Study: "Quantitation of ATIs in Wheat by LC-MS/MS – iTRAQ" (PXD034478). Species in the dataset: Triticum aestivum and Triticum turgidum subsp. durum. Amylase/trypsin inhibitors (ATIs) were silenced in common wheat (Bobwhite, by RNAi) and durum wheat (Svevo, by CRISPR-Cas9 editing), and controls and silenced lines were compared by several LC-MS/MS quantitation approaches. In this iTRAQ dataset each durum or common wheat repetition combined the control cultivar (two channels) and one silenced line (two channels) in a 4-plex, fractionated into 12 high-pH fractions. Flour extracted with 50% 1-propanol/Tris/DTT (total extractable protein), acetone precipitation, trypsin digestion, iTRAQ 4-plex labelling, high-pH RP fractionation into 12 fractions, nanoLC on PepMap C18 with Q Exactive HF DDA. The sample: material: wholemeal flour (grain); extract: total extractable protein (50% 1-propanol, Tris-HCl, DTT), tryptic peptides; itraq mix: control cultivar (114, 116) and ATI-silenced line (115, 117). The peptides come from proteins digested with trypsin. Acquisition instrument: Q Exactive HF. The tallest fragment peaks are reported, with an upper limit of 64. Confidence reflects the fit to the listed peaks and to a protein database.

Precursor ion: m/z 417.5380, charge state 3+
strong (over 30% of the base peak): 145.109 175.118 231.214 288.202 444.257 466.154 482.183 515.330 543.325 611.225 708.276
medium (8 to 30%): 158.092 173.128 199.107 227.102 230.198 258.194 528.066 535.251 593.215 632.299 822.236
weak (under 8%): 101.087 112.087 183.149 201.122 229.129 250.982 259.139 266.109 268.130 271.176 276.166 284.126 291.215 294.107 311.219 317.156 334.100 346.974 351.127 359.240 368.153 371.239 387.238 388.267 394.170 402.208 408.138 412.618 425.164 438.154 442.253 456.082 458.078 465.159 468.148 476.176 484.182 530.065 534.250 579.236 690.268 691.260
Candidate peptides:
1. [+144.1021]-LEGVPEGC[+45.9877]TR: firm
Modified residues: an iTRAQ 4-plex tag on the N-terminus and methylthio (MMTS) blocking on C8
Chemical formula: C48[13C]3H87N14[15N]O17S2
Precursor error: +0.4 ppm
Intensity explained: 62%
Bond coverage: 9 of 9
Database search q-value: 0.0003
Measured neutral mass: 1249.592 Da
Order taken from the database: none
Fragment assignments: y4 = 482.18 | b3 = 444.26 | y5 = 611.23 | y6 = 708.28 | b4 = 543.33 | a4 = 515.33 | y1 = 175.12 | intact tag = 145.11 | y5-H2O = 593.22 | PE-CO internal = 199.11 | b1 = 258.19 | PE internal = 227.10 | a1 = 230.20 | y1-NH3 = 158.09 | y6-H2O = 690.27 | y2-NH3 = 259.14 | b2 = 387.24 | y4-NH3 = 465.16 | immonium R-NH3 = 112.09 | y3-NH3 = 408.14 | y2 = 276.17 | y3 = 425.16 | a2 = 359.24 | y6-NH3 = 691.26